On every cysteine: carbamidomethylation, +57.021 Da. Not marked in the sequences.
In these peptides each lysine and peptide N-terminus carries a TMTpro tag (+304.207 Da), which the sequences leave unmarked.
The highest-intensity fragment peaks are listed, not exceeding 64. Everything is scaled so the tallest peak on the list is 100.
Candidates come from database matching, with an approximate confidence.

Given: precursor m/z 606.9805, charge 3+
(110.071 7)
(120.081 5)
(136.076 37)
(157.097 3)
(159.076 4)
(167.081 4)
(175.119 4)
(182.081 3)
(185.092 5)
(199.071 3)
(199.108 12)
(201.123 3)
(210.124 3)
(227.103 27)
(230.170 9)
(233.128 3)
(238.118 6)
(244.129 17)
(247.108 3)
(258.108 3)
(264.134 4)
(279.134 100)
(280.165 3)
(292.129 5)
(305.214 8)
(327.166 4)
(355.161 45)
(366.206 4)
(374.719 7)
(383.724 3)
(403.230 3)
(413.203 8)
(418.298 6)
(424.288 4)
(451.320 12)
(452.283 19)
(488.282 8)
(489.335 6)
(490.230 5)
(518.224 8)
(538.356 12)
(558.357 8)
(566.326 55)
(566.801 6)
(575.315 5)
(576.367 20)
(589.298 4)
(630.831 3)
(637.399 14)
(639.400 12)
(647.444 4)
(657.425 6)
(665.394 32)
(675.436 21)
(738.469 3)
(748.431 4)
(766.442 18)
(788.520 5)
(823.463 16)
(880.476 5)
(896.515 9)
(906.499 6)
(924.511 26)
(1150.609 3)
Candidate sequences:
  FNVTGTPEQYVPY (99%)
Precursor mass error: +2.0 ppm
Backbone bonds with an ion: 9 of 12
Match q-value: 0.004
Protein match: NADH dehydrogenase [ubiquinone] 1 alpha subcomplex subunit 12 (NDUFA12, Q9UI09)
Observed mass: 1817.920 Da
Peptide ends: one end was not made by the enzyme
Annotation:
mz,ion
279.134,y2
566.326,b2
355.161,PEQ internal
136.076,immonium Y
665.394,b3
227.103,PE internal
924.511,b6
452.283,b1
766.442,b4
823.463,b5
637.399,a3
199.108,TP internal
896.515,a6
518.224,PEQY internal
305.214,tag ion
906.499,b6-H2O
120.081,immonium F
292.129,QY internal
748.431,b4-H2O
424.288,a1
159.076,TG internal
264.134,QY-CO internal
258.108,EQ internal
201.123,VT internal
1150.609,b8
182.081,y1

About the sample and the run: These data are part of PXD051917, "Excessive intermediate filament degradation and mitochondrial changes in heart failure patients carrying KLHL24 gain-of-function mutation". The specimen is from Homo sapiens. The sample was digested using trypsin. Mass spectrometer: Orbitrap Exploris 480. Fragmentation method: HCD.